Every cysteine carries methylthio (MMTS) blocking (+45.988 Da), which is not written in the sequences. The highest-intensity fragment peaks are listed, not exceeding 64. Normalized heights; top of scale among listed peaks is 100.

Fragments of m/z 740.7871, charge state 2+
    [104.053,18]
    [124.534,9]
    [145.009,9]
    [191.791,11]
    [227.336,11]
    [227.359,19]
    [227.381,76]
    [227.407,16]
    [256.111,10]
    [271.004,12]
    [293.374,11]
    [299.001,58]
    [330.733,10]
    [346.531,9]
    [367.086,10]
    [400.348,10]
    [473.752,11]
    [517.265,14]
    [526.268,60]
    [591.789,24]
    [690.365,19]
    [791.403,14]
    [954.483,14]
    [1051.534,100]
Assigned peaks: y6 (690.365) | y7 (791.403) | y8 (954.483) | y9 (1051.534) | y9++ (526.268) | y10++ (591.789) | b2 (299.001) | y9-H2O++ (517.265) | a2 (271.004) | imm. M (104.053)
Proposed sequence: CCMPYTPICIAK, probability 90%
Molecular formula: C61H101N13O15S7 | Mass error: +0.8 ppm | Intensity explained: 60% | Backbone bonds with an ion: 5 of 11 | Protein match: Xaa-Pro aminopeptidase 1 (XPNPEP1, Q9NQW7) | Location: 308-319 | Observed mass: 1479.560 Da

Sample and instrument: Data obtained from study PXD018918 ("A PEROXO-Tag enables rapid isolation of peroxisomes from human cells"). The sample was taken from Homo sapiens. Sample details: strain: HEK293T; material: whole-cell lysate; extract: none (whole-cell digest); pool: Control-PEROXO and HA-PEROXO cells combined, high pH fractionated. Digest: trypsin. The peptides were measured on Q Exactive HF-X.